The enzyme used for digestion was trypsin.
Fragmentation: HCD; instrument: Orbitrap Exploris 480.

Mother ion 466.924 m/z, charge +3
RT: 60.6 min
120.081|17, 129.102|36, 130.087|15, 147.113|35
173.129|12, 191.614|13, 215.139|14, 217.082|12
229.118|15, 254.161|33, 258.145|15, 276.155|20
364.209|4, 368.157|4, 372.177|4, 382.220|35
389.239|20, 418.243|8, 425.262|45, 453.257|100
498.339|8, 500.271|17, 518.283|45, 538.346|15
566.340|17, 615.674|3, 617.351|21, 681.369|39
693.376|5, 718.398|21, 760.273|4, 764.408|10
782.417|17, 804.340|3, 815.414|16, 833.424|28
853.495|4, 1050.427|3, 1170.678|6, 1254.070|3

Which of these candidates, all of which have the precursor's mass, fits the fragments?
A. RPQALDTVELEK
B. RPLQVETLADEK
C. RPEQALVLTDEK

RPQALDTVELEK, candidate A.

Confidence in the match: 0.99
Peak annotations:
* 147.113 = y1
* 276.155 = y2
* 389.239 = y3
* 518.283 = y4
* 617.351 = y5
* 718.398 = y6
* 833.424 = y7
* 254.161 = b2
* 382.220 = b3
* 191.614 = b3(2+)
* 453.257 = b4
* 566.340 = b5
* 681.369 = b6
* 782.417 = b7
* 129.102 = y1-18
* 130.087 = y1-17
* 258.145 = y2-18
* 500.271 = y4-18
* 815.414 = y7-18
* 364.209 = b3-18
* 764.408 = b7-18
* 425.262 = a4
* 538.346 = a5
* 217.082 = internal DT
* 229.118 = internal LD
* 372.177 = internal ELE